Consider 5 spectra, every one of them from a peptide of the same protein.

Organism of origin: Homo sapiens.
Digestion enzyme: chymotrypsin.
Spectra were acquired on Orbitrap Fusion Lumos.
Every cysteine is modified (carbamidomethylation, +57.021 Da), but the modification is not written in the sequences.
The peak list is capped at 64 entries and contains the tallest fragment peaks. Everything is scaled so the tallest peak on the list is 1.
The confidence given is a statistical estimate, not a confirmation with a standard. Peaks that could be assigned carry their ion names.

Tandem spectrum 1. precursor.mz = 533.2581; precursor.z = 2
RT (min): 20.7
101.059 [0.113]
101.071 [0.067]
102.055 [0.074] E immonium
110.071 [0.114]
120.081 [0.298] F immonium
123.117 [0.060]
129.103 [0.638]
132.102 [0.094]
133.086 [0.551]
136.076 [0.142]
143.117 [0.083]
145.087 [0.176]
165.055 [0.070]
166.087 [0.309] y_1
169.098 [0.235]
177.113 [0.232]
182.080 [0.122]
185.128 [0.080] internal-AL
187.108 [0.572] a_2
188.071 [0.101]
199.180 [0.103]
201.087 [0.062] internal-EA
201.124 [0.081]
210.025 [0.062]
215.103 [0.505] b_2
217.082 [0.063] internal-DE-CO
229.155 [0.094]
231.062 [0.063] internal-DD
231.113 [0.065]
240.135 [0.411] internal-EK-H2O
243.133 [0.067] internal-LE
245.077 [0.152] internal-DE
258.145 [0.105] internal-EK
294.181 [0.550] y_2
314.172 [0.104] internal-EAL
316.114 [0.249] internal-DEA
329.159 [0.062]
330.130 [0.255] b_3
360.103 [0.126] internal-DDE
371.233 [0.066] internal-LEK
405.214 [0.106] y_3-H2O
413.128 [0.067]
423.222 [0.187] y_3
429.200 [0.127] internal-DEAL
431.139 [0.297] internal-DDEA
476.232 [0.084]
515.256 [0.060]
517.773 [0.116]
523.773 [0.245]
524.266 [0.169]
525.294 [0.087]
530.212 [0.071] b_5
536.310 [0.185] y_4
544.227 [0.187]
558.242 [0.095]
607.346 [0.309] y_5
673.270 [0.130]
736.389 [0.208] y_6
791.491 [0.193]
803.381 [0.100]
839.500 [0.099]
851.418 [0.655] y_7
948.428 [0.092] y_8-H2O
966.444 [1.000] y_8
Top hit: VDDEALEKF, confident, 99%

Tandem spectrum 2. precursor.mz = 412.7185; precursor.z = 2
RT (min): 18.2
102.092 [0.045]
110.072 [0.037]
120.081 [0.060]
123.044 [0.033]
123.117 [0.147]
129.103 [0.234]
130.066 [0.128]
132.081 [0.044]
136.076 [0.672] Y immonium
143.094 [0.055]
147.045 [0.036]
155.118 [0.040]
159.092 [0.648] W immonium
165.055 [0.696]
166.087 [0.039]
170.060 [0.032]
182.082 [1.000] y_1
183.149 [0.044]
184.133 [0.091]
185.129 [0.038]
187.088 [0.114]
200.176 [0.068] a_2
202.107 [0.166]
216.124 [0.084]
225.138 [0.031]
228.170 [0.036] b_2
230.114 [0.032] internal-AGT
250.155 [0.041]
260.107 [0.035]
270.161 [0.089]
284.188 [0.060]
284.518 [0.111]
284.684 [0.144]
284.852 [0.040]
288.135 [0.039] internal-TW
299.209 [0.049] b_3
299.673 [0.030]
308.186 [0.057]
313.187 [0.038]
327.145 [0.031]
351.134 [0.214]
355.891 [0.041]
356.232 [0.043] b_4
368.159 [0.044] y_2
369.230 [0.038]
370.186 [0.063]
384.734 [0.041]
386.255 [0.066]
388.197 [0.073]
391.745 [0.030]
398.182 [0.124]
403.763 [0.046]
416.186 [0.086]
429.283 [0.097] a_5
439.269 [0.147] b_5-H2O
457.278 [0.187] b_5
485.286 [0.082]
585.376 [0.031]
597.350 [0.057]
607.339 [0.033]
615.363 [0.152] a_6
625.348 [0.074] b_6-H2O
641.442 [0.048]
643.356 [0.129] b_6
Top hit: KVAGTWY, confident, 99%

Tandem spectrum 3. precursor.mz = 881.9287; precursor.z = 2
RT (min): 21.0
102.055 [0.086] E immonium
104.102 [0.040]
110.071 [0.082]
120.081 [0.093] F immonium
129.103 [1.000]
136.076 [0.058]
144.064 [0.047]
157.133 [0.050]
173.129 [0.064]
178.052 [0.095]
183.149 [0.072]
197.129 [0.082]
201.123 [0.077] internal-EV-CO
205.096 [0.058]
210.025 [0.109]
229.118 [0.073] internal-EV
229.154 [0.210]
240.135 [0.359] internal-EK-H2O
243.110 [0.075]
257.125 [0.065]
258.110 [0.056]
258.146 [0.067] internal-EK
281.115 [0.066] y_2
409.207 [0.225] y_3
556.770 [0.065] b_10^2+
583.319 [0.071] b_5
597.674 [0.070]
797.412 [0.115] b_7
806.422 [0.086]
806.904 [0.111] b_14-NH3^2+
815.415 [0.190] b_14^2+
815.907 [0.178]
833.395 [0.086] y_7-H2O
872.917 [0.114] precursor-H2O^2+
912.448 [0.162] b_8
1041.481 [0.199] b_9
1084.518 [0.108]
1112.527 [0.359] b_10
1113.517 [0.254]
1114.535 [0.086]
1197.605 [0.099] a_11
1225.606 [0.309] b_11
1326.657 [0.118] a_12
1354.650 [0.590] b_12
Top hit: VRTPEVDDEALEKFD, confident, 99%

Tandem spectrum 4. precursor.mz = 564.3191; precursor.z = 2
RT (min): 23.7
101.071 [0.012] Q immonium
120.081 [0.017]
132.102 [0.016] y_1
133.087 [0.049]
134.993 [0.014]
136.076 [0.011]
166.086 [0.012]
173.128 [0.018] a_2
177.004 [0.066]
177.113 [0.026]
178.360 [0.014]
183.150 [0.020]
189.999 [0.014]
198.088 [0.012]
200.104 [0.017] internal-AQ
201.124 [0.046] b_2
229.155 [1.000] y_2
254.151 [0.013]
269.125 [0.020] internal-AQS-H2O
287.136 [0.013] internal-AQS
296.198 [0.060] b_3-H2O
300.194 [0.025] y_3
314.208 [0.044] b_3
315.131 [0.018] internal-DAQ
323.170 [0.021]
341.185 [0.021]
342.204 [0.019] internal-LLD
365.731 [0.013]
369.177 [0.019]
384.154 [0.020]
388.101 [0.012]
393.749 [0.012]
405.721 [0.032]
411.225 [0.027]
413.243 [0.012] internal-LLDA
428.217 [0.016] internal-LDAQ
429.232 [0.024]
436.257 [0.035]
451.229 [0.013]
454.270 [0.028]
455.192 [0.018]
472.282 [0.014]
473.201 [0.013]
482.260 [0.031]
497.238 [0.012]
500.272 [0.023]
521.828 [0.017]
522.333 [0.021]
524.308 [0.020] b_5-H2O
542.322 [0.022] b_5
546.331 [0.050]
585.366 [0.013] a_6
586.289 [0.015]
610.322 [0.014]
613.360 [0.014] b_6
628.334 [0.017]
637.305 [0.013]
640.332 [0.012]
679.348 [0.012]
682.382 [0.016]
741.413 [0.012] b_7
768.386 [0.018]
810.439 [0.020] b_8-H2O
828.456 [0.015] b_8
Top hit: ISLLDAQSAPL, confident, 99%

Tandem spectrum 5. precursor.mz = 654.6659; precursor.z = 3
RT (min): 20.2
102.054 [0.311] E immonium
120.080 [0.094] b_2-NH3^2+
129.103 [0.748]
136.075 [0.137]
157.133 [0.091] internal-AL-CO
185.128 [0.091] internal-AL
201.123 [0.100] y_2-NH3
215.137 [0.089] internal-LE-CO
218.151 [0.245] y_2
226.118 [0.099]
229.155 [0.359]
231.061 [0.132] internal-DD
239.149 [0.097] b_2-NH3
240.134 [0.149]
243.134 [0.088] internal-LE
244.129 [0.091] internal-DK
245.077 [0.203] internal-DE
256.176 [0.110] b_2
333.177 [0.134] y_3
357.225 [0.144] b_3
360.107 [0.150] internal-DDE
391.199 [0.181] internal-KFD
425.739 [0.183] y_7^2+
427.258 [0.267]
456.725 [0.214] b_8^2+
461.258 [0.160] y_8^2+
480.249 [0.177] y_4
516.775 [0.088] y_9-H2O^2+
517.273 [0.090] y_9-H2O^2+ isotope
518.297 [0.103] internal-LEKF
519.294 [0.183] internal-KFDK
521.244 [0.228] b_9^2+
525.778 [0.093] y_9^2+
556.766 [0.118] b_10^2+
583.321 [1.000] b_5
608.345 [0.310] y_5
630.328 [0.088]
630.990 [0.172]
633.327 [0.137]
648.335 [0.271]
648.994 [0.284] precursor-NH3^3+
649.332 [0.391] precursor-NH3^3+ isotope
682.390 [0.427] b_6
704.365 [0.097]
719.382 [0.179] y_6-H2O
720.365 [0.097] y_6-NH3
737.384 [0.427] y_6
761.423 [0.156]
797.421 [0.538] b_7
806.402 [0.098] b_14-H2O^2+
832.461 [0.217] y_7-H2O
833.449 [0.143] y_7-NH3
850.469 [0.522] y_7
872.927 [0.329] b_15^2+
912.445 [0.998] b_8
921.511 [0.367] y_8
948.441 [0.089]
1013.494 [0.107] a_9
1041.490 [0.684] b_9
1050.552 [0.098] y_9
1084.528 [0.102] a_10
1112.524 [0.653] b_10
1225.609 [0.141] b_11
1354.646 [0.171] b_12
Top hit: VRTPEVDDEALEKFDKA, confident, 99%

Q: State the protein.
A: Beta-lactoglobulin (LGB, P02754, Bos taurus).

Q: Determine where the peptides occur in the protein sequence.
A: KVAGTWY (30-36), ISLLDAQSAPL (45-55), VRTPEVDDEALEKFD (139-153), VRTPEVDDEALEKFDKA (139-155), VDDEALEKF (144-152).

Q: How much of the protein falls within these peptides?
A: The covered part amounts to 35 of 178 residues (20%).